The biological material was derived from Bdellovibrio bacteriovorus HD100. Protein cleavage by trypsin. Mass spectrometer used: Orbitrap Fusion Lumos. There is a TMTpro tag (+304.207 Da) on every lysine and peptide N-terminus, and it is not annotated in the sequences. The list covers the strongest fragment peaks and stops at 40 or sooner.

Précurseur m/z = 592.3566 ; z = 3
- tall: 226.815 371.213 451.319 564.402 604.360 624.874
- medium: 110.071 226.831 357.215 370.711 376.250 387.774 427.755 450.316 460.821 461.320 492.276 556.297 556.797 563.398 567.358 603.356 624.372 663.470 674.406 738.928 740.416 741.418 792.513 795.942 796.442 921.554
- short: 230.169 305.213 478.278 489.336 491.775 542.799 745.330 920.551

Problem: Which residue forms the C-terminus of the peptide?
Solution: K, that is, lysine.

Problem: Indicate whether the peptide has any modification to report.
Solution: No reportable modification.

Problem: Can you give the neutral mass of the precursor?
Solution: By the relation M = (m/z − 1.00728) × 3, M is 1774.048 Da.

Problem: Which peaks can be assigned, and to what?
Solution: y(1) +K 451.319 | y(2) +I 564.402 | y(3) +V 663.470 | y(4) +E 792.513 | y(5) +E 921.554 | b(1) +A 376.250 | b(2) +L 489.336 | b(3) +D 604.360 | b(4) +H 741.418 | b(4)(2+) 371.213 | b(5)(2+) +I 427.755 | b(6)(2+) +E 492.276 | b(7)(2+) +E 556.797 | imm(H) 110.071 | whole tag 305.213

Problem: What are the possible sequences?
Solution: ALDHIEEVIK (high)

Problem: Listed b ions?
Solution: b1, b2, b3, b4, b5, b6 and b7.